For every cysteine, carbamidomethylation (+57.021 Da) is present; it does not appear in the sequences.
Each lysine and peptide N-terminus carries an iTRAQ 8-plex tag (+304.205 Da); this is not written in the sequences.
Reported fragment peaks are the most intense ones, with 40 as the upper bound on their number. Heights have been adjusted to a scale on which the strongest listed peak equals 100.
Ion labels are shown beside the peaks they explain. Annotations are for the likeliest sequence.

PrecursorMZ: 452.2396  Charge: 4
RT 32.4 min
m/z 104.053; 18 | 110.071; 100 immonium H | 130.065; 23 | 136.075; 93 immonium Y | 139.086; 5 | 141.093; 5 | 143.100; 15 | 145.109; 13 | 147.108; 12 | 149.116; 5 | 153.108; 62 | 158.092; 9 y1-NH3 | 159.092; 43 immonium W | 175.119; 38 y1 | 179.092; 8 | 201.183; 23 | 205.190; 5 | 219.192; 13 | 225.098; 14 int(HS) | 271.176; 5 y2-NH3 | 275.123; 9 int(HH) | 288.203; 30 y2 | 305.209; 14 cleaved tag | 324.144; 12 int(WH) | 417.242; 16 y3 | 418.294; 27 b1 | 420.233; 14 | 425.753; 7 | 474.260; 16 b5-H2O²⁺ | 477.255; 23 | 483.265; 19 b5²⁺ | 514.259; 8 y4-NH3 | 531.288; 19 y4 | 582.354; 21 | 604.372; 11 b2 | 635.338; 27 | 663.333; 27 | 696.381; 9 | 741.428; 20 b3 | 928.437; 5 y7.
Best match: IWHHSFYNELR
Chance of being right: 0.99
Other possibilities: n/a
Theoretical neutral mass: 1804.9316 Da | Precursor mass error: -1.3 ppm | Bond coverage: 9 of 10 | Precursor neutral mass: 1804.929 Da

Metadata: Proteins were proteolysed with trypsin. Spectra were acquired on Q Exactive.